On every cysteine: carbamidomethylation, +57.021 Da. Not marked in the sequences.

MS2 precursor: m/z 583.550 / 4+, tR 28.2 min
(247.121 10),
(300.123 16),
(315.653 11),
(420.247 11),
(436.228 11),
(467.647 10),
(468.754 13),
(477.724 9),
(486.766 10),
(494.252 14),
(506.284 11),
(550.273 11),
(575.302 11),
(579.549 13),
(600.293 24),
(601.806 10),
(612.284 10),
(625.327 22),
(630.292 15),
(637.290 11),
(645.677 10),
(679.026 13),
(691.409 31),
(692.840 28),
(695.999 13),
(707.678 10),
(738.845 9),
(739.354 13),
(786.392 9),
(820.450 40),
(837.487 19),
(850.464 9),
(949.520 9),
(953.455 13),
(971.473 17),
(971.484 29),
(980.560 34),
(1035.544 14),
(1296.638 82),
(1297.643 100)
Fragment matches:
- 436.228: y4
- 247.121: y5++ +G
- 630.292: y6 +H
- 315.653: y6++
- 786.392: y8 +GV
- 971.473: y10 +GQ
- 600.293: y12++ +DI
- 1296.638: y13 +P
- 691.409: b6
- 820.450: b7 +E
- 1035.544: b9 +QS
- 612.284: y6-H2O
- 953.455: y10-H2O
- 477.724: y10-NH3++
- 1297.643: y13 isotope
Top candidate: VLVHIEEQSPDIGQGVHGMGTK
Conf.: 90%
PTMs: none; Elemental formula: C100H163N29O33S; Matched intensity: 52%; Backbone bonds with an ion: 9 of 21; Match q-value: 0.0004; Measured neutral mass: 2330.171 Da; Order taken from the database: V1-E6, Q8-S9, D11-I12, G13-Q14, G15-V16, M19-K22

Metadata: Organism(s): Chlamydomonas reinhardtii. The digestion used trypsin. The mass spectrometer was Q Exactive.